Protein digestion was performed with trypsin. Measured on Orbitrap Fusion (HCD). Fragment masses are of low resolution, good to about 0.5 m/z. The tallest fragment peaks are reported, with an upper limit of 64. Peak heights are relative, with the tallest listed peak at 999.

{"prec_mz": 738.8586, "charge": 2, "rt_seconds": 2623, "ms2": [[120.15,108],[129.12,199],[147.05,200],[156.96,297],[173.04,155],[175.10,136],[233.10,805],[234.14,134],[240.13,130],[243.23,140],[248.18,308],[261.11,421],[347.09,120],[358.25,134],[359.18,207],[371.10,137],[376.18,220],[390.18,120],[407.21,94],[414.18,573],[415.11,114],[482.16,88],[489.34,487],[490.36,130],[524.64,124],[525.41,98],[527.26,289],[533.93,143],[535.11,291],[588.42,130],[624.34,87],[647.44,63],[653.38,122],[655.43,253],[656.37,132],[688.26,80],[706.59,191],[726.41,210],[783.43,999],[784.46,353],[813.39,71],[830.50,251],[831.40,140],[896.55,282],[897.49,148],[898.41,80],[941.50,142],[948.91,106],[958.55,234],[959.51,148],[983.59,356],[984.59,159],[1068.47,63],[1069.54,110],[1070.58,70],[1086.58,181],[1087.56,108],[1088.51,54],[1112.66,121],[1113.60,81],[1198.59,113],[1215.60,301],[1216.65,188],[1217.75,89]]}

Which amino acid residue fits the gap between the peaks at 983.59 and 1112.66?
The spacing comes out at 129.07. That corresponds to glutamate (E), residue mass 129.04.

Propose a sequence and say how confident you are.
SSSCESLGAQLPAAR (confident)

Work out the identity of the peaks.
- 147.05: a2
- 156.96: b2-H2O
- 175.10: b2 or y1
- 347.09: b4-H2O
- 414.18: y4
- 415.11: y4 13C
- 527.26: y5
- 655.43: y6
- 656.37: y6 13C
- 726.41: y7
- 783.43: y8
- 784.46: y8 13C
- 896.55: y9
- 897.49: y9 13C
- 983.59: y10
- 984.59: y10 13C
- 1112.66: y11
- 1113.60: y11 13C
- 1198.59: y12-NH3
- 1215.60: y12
- 1216.65: y12 13C

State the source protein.
Phosphatidylinositol-3,5-bisphosphate 3-phosphatase MTMR2 (Mtmr2, Q9Z2D1), residues 4 to 18.

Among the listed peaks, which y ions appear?
y4, y5, y6, y7, y8, y9, y10, y11 and y12.

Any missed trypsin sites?
No missed cleavages.